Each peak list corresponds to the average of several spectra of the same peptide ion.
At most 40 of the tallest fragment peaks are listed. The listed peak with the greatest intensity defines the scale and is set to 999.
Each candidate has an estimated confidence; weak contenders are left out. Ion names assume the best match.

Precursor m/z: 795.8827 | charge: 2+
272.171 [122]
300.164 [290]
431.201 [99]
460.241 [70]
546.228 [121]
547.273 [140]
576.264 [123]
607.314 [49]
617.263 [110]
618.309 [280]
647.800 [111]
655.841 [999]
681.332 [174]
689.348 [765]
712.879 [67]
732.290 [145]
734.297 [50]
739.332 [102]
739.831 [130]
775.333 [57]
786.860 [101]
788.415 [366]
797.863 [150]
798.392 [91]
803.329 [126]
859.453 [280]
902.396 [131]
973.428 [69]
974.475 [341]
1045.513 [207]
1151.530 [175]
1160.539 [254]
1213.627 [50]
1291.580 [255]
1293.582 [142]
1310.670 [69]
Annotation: y4+ 460.241, y5+ +S 547.273, y6+ +A 618.309, y7+ +A 689.348, y8+ +V 788.415, y9+ +A 859.453, y10+ +D 974.475, y11+ +A 1045.513, y12+ +D 1160.539, y13+ +M 1291.580, y14++ +W 739.332, b2+ +LW 300.164, b3+ +M 431.201, b4+ +D 546.228, b5+ +A 617.263, b6+ +D 732.290, b7+ +A 803.329, b8+ +V 902.396, b9+ +A 973.428, a2+ 272.171, a7+ 775.333, p-H2O++ 786.860, y14++ iso1 739.831
Possible identities:
1. LWMDADAVAASDIGR	0.99
PTMs: none
Molecular formula: C68H107N19O23S
Theoretical neutral mass: 1589.7508 Da
Cleavages seen: 11 of 14

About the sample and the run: Biological source: Zea mays. Fragmentation: CID.